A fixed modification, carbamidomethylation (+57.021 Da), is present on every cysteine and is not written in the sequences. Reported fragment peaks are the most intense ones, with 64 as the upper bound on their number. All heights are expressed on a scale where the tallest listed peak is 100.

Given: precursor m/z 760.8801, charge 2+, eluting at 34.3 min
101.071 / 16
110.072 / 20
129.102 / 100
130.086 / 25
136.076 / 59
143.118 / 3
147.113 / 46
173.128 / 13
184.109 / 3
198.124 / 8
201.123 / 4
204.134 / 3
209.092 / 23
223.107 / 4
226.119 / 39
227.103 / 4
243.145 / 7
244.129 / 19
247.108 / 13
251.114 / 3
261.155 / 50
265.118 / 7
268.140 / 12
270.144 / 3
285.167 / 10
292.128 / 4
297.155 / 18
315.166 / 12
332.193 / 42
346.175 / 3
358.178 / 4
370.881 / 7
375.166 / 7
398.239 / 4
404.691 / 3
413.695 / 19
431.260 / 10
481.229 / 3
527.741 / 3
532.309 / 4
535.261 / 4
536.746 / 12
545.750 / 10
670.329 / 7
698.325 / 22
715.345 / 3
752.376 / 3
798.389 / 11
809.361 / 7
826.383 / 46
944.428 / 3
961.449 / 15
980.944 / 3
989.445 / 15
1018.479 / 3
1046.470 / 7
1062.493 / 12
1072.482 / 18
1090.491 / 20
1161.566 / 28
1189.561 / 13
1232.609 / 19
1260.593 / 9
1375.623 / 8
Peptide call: QRYSYQYTVANK
How sure: 99%
Modifications: none
Elemental formula: C68H101N19O21
Calculated monoisotopic mass: 1519.7419 Da
Precursor mass error: +2.4 ppm
Explained intensity: 80%
Cleavages seen: 9 of 11
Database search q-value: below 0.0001
Protein match: Endoplasmic reticulum-Golgi intermediate compartment protein 1 (Ergic1, Q9DC16)
Taxon: Mus musculus
Residues whose order the peaks leave open: Q1-R2, Y3-S4
Explained peaks: 101.071: a1 | 129.102: y1-H2O | 130.086: y1-NH3 | 136.076: imm. Y | 147.113: y1 | 173.128: internal TV-CO | 201.123: internal TV | 243.145: y2-H2O | 244.129: y2-NH3 | 247.108: internal YT-H2O | 261.155: y2 | 265.118: internal YT | 268.140: b2-NH3 | 285.167: b2 | 292.128: internal YQ | 315.166: y3-NH3 | 332.193: y3 | 404.691: b6-H2O^2 | 413.695: b6^2 | 431.260: y4 | 532.309: y5 | 535.261: b4 | 536.746: b8-H2O^2 | 545.750: b8^2 | 670.329: a5 | 698.325: b5 | 798.389: a6 | 809.361: b6-NH3 | 826.383: b6 | 961.449: a7 | 989.445: b7 | 1062.493: a8 | 1072.482: b8-H2O | 1090.491: b8 | 1161.566: a9 | 1189.561: b9 | 1232.609: a10 | 1260.593: b10

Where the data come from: Species of origin: Mus musculus. Protein digestion was performed with trypsin. Acquired with HCD fragmentation.